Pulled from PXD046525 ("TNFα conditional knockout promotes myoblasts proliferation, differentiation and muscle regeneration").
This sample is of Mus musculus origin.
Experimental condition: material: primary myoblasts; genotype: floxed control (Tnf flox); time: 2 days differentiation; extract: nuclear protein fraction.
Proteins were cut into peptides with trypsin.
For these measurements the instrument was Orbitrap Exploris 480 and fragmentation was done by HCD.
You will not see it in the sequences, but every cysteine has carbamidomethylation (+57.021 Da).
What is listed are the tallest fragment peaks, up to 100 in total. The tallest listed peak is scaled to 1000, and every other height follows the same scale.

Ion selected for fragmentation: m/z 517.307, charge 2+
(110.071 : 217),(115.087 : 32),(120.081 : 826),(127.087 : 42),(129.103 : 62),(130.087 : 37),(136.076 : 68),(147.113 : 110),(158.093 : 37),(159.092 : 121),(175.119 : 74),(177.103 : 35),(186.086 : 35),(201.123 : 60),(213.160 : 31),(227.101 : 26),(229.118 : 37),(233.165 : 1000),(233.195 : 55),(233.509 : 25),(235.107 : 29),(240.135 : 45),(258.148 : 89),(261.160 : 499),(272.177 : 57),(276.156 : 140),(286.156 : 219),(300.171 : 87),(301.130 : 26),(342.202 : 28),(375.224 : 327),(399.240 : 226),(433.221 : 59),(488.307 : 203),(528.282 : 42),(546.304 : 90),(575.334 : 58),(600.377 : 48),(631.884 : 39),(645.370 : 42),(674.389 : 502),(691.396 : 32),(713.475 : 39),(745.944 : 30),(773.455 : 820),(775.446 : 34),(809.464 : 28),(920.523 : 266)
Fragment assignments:
120.081  Imm-F
129.103  y1-H2O
130.087  y1-NH3
147.113  y1
159.092  Imm-W
201.123  internal-VE-CO
213.160  internal-IV
229.118  internal-VE
233.165  a2
258.148  y2-H2O
261.160  b2
272.177  internal-WI-CO
276.156  y2
286.156  internal-VW
300.171  internal-WI
342.202  internal-IVE
375.224  y3
399.240  internal-VWI
433.221  internal-FVW
488.307  y4
528.282  internal-WIVE
546.304  b4
674.389  y5
773.455  y6
920.523  y7
Hits:
1. LFVWIVEK (0.99)
Modified residues: none
Formula: C53H80N10O11
Explained intensity: 84%
Bonds covered: 7 of 7
Measured neutral mass: 1032.599 Da